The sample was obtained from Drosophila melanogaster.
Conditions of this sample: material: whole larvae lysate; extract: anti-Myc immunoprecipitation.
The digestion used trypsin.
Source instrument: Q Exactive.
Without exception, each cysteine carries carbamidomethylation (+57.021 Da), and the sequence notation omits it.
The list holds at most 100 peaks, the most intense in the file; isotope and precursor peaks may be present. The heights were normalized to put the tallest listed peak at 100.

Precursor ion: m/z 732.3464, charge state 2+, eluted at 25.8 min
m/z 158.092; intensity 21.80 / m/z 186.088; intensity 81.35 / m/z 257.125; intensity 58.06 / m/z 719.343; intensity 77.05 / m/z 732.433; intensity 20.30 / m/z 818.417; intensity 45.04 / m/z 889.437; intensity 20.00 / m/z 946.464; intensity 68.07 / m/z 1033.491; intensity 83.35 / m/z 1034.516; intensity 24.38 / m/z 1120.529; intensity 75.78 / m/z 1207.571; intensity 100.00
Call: NAASSSGAVNNSASAR - 99%
Modified residues: none; Formula: C55H94N22O25; Intensity explained: 93%; Bond coverage: 8 of 15; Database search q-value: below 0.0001; Measured neutral mass: 1462.678 Da; Order not fixed by the main ion series: N1-A2, N10-R16
Annotated peaks: a2 158.092; b2 186.088; b3 257.125; y7 719.343; y8 818.417; y9 889.437; y10 946.464; y11 1033.491; y12 1120.529; y13 1207.571